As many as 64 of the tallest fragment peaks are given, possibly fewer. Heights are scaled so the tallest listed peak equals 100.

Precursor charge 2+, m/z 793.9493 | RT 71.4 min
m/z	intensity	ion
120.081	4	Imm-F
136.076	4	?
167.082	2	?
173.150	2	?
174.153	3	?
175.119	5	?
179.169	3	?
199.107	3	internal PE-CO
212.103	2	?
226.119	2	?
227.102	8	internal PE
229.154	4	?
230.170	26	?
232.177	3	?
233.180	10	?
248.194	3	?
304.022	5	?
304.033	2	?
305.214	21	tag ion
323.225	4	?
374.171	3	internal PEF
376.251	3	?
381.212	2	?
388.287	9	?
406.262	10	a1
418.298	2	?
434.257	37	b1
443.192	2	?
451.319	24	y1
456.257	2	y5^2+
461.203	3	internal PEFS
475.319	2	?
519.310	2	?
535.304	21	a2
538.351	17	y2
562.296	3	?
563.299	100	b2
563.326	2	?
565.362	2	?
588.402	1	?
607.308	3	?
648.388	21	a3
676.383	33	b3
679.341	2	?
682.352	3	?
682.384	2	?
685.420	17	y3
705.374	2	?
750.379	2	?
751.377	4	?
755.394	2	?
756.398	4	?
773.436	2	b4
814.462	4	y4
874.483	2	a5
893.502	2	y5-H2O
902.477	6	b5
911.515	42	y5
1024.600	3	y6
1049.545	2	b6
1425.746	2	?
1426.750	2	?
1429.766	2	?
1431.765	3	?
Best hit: (+304.21)-EEIPEFSK(+304.21) 0.99
Molecular formula: C60[13C]14H117N11[15N]4O22
Backbone bonds with an ion: 7 of 7
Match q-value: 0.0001
Organism: Rattus norvegicus
Measured neutral mass: 1585.884 Da
Stretches of unproven order: none

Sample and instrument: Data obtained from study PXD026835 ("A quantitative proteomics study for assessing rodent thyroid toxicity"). Species of origin: Rattus norvegicus. Male Wistar rats were fed the direct thyroid toxicant propylthiouracil or the indirect toxicant phenytoin at two doses for 2 or 4 weeks, or 4 weeks plus 2 weeks recovery, with vehicle-diet controls, to study thyroid toxicity by multi-omics. Liver and thyroid proteomes were measured in TMTpro 16-plex mixes, each combining treatment groups, controls and a pooled reference. The runs here are the two fractions of one liver TMT mix. Conditions of this sample: strain: Wistar (RjHan:WI), male; material: liver; fraction: 2. Protease used: trypsin. Peptides were fragmented with HCD and the spectra were recorded on Q Exactive HF.